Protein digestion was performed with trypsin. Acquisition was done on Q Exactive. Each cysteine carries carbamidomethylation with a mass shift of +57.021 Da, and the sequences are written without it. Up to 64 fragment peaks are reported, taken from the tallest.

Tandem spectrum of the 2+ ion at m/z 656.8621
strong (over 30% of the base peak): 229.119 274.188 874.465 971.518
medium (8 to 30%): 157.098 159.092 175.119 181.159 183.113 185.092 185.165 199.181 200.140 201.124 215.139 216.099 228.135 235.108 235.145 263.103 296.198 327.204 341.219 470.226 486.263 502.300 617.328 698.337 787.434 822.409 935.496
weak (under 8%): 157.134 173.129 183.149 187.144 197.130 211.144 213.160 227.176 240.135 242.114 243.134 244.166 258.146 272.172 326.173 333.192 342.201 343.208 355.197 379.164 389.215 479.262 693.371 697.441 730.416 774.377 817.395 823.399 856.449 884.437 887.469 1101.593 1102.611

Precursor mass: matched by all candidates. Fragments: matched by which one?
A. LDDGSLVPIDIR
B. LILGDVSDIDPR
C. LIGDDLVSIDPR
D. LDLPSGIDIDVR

(D)

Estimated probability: 99%
Explained peaks:
- y1+, 175.119
- y2+, 274.188
- y3+, 389.215
- y4+, 502.300
- y5+, 617.328
- y6+, 730.416
- y7+, 787.434
- y8+, 874.465
- y9+, 971.518
- y9++, 486.263
- b2+, 229.119
- b3+, 342.201
- y8-H2O+, 856.449
- a2+, 201.124
- PS-CO internal, 157.098
- LP-CO internal, 183.149
- PS internal, 185.092
- LP internal, 211.144
- SGI-H2O internal, 240.135
- PSG internal, 242.114
- SGI internal, 258.146
- DLP internal, 326.173
- LPSG internal, 355.197
- PSGID internal, 470.226